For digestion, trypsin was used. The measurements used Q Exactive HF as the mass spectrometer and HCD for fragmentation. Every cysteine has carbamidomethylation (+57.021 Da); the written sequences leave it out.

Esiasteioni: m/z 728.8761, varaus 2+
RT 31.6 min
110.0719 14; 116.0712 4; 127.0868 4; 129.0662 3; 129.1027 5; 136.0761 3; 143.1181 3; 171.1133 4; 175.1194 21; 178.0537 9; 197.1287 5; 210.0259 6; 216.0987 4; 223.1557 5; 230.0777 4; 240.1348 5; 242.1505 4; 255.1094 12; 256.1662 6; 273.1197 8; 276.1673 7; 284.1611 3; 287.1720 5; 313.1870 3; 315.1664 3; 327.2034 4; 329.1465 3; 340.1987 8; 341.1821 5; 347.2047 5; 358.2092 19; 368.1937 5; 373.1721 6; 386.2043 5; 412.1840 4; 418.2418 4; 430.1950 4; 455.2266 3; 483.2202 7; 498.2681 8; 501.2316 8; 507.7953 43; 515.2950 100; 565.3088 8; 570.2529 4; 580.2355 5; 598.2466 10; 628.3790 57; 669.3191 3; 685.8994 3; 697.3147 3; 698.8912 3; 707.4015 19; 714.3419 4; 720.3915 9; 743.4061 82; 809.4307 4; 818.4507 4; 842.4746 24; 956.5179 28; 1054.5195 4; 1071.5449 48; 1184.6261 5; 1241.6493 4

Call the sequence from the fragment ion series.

The precursor is at m/z 728.8761, its charge is 2+, and its neutral mass is 1455.738 Da.

From a start of water plus a proton (19.018), the y ions read from the C-terminal end:
y1 175.1194: +156.1016 = R
y2 276.1673: +101.0479 = T
y3 347.2047: +71.0374 = A
y4 418.2418: +71.0371 = A
y5 515.2950: +97.0532 = P
y6 628.3790: +113.0840 = L/I
y7 743.4061: +115.0271 = D
y8 842.4746: +99.0685 = V
y9 956.5179: +114.0433 = N
y10 1071.5449: +115.0270 = D
y11 1184.6261: +113.0812 = L/I
y12 1241.6493: +57.0232 = G
Beyond the last y ion, up to the whole peptide (MH+): 215.10 = a mass that would fit N + T, or Q + S

b series, read from the N-terminus, starting from a proton (1.007):
b? 129.0662: +128.0589 = a mass that would fit Q, or A + G
b? 216.0987: +87.0325 = S
b? 273.1197: +57.0210 = G
b? 386.2043: +113.0846 = L/I
b? 501.2316: +115.0273 = D
b? 714.3419: +213.1103 = a mass that would fit G + R, or N + V

The steps fix [gap 128.0589]SGLDNVDLPAATR, where a mass stands for residues that they leave open. Mass does not tell L from I, so L stands for either.

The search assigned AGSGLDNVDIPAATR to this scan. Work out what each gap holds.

The gap of 128.0589 is AG, calculated 128.059.
Calculated mass 1455.732 Da; observed 1455.738 Da.

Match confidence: 99%
Peaks accounted for:
- b2, 129.0662
- internal-GL-CO, 143.1181
- internal-GL, 171.1133
- y1, 175.1194
- b3, 216.0987
- internal-DN, 230.0777
- internal-PAA, 240.1348
- b4-H2O, 255.1094
- b4, 273.1197
- y2, 276.1673
- internal-GSGL, 315.1664
- internal-DNV, 329.1465
- internal-PAAT, 341.1821
- y3, 347.2047
- a5, 358.2092
- b5-H2O, 368.1937
- internal-SGLD, 373.1721
- b5, 386.2043
- y4, 418.2418
- b6-H2O, 483.2202
- y5-NH3, 498.2681
- b6, 501.2316
- y5, 515.2950
- b7-NH3, 598.2466
- y6, 628.3790
- b8-NH3, 697.3147
- b8, 714.3419
- y7, 743.4061
- y8, 842.4746
- y9, 956.5179
- y10-NH3, 1054.5195
- y10, 1071.5449
- y11, 1184.6261
- y12, 1241.6493